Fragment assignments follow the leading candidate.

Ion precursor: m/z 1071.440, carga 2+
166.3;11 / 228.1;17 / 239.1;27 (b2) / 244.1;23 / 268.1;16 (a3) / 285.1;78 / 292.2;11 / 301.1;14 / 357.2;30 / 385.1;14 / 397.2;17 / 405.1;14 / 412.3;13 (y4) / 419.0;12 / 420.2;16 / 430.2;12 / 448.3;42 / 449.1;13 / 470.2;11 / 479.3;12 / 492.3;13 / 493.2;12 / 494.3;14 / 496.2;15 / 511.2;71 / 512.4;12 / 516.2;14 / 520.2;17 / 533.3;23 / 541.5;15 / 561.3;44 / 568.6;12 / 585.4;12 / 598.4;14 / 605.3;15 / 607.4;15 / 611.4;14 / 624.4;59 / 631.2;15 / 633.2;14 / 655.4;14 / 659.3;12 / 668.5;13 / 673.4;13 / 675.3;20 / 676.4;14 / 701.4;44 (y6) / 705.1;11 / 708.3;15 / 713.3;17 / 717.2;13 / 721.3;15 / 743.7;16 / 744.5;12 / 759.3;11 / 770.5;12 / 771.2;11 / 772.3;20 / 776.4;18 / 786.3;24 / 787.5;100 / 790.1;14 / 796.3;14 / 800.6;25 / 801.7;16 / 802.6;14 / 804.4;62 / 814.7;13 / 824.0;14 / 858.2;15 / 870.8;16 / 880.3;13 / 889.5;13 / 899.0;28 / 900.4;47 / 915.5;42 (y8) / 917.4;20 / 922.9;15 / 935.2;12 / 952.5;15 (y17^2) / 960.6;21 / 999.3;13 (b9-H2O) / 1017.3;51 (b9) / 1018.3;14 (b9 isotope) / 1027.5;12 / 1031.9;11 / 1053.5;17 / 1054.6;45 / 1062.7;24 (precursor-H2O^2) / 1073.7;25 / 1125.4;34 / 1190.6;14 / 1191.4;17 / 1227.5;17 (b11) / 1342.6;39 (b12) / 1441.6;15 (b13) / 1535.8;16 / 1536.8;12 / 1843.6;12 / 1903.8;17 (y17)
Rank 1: HTGC(cam)C(cam)GDNDPIDVC(cam)EIGSK(+8)
P(correct): 99%
Chemical formula: C77[13C]6H132N24[15N]2O34S3 | Calculated monoisotopic mass: 2140.8703 Da | Share of listed intensity explained: 17% | Cleavages seen: 6 of 18 | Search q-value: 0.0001 | Order not fixed by the main ion series: H1-T2, G3-D9, P10-I11, C14-E15, I16-K19

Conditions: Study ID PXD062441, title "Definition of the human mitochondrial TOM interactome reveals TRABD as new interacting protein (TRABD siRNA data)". Species sampled: Homo sapiens. Experimental condition: strain: HEK293 Flp-In T-REx; material: whole cell lysate; medium: SILAC DMEM high glucose with 10% dialyzed FBS; time: 72 h after siRNA transfection; silac mix: TRABD siRNA versus non-targeting siRNA. Proteins were cut into peptides with trypsin. Mass spectrometer: Orbitrap Ascend. Fragmentation method: HCD. Low-resolution MS/MS; allow 0.5 m/z on fragment masses.